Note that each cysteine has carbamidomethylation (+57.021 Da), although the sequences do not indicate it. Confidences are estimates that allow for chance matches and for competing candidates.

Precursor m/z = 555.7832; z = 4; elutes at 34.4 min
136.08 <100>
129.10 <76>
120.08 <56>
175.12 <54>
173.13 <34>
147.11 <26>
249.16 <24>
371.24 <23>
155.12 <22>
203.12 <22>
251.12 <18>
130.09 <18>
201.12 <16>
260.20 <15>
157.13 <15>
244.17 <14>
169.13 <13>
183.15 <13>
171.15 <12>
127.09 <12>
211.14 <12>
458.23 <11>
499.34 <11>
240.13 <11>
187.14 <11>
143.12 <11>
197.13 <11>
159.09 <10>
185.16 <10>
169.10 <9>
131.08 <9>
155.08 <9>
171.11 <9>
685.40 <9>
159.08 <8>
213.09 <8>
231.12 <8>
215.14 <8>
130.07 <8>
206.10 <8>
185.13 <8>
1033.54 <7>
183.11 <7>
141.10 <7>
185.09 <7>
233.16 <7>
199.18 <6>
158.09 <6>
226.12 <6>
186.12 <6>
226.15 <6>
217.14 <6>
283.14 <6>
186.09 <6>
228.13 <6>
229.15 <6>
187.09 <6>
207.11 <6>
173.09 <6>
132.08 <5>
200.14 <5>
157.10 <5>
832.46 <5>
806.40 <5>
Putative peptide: IYQRPFGGHMSNFGEKPVR
Estimated probability: 90%
PTMs: none
Chemical formula: C100H150N30O26S
Error: -1.0 ppm
Share of listed intensity explained: 33%
Backbone bonds with an ion: 6 of 18
Measured neutral mass: 2219.104 Da
Residues whose order the peaks leave open: I1-M10, S11-N12, G14-E15, P17-V18
Fragment ions: 120.08 = Imm-F | 136.08 = Imm-Y | 158.09 = y1-NH3+ | 175.12 = y1+ | 186.12 = y3++ | 249.16 = a2+ | 371.24 = y3+ | 499.34 = y4+ | 685.40 = y6+ | 832.46 = y7+ | 1033.54 = y9+

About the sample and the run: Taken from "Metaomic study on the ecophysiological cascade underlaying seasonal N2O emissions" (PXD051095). Conditions of this sample: organism: wastewater treatment plant microbial community; extract: total protein, tryptic peptides. Digest: trypsin. These are HCD spectra acquired on Q Exactive Plus.